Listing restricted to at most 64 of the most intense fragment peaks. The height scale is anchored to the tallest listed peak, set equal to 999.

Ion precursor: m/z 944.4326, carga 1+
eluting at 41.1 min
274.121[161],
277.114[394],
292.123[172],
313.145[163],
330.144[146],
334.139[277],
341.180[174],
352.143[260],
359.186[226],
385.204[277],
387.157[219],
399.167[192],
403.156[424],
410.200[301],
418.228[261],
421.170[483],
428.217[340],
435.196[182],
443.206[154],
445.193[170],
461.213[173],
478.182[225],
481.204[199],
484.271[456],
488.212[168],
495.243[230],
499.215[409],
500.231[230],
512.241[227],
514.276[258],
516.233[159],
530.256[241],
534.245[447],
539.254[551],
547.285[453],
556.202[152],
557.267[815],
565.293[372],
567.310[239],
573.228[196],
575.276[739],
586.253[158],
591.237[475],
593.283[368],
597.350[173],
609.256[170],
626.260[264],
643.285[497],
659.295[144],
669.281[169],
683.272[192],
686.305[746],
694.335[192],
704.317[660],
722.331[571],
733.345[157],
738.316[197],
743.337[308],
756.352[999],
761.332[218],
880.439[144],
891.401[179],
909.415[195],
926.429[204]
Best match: STIGSFEGF [0.99]
Monoisotopic mass: 943.4287 Da
Precursor mass error: -3.6 ppm
Matched intensity: 41%
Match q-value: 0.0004
Source protein: Tumor protein p63-regulated gene 1 protein (TPRG1, Q6ZUI0)
Position in protein: 2-10
Precursor neutral mass: 943.425 Da
Annotated peaks: int(GSF-18) at 274.12, int(GSF) at 292.12, y3-18 at 334.14, b4-18 at 341.18, y3 at 352.14, b4 at 359.19, int(GSFE) at 421.17, b5-18 at 428.22, y4-18 at 481.20, y4 at 499.22, a6 at 565.29, b6-18 at 575.28, y5 at 586.25, b6 at 593.28, y6 at 643.29, a7 at 694.34, b7-18 at 704.32, b7 at 722.33, y7-18 at 738.32, y7 at 756.35, b8-18 at 761.33, p-18 at 926.43

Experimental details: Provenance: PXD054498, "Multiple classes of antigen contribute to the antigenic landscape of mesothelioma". The sample analysed here came from Homo sapiens. Protease: none. Instrument used: Bruker Daltonics timsTOF series.